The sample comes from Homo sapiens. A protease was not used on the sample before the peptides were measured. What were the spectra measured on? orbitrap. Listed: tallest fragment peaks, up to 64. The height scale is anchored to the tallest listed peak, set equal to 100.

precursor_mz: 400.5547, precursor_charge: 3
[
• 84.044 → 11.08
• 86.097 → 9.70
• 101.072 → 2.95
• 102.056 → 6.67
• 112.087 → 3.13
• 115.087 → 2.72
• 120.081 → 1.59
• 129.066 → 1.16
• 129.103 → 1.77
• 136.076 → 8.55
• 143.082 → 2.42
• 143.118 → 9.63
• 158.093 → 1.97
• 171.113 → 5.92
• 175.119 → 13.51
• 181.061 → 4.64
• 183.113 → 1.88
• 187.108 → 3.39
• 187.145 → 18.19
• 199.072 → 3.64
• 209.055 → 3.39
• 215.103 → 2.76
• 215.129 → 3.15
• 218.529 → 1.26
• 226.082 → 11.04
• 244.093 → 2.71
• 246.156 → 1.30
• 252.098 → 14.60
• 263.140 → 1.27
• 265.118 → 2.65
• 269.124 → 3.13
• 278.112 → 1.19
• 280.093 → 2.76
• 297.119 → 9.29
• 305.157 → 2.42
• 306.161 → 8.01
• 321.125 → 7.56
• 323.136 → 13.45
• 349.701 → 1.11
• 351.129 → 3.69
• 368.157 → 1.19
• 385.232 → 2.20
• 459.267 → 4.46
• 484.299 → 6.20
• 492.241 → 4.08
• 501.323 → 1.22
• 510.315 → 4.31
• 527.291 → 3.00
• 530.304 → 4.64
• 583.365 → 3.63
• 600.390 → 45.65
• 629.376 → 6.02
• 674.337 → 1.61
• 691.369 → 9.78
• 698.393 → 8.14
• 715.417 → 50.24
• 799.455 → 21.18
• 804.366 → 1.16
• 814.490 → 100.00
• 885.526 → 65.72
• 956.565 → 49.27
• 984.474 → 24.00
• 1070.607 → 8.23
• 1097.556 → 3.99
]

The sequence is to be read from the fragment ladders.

Given a precursor m/z of 400.5547 and a charge of 3+, the neutral mass equals 1198.642 Da.

y ions read from the C-terminal end; the starting point is water plus a proton (19.018):
y1 175.119: +156.101 = R
y2 246.156: +71.037 = A
y4 501.323: +255.167 = a gap (could be R + V, in either order)
y5 600.390: +99.067 = V
y6 715.417: +115.027 = D
y7 814.490: +99.073 = V
y8 885.526: +71.036 = A
y9 956.565: +71.039 = A
y10 1070.607: +114.042 = N
Remaining mass between the last y ion and MH+: 129.04 = E

These singly charged ions give only part of the sequence: ENAAVDV<gap 255.167>AR.

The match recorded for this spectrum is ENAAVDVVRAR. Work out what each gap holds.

255.167 = VR (calculated 255.170)
Its calculated mass is 1198.642 Da, and the precursor gives 1198.642.

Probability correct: 99%
Assignments:
84.04 Imm-E-H2O
102.06 a(1)
112.09 Imm-R-NH3
115.09 int(AA-CO)
143.08 int(AA)
143.12 int(AV-CO)
158.09 y(1)-NH3
171.11 int(AV)
175.12 y(1)
187.11 int(VD-CO)
215.10 int(VD)
226.08 b(2)-H2O
244.09 b(2)
246.16 y(2)
297.12 b(3)-H2O
349.70 y(6)-NH3^2+
368.16 b(4)-H2O
385.23 y(3)-NH3
484.30 y(4)-NH3
501.32 y(4)
527.29 y(10)-NH3^2+
583.37 y(5)-NH3
600.39 y(5)
698.39 y(6)-NH3
715.42 y(6)
814.49 y(7)
885.53 y(8)
956.57 y(9)
1070.61 y(10)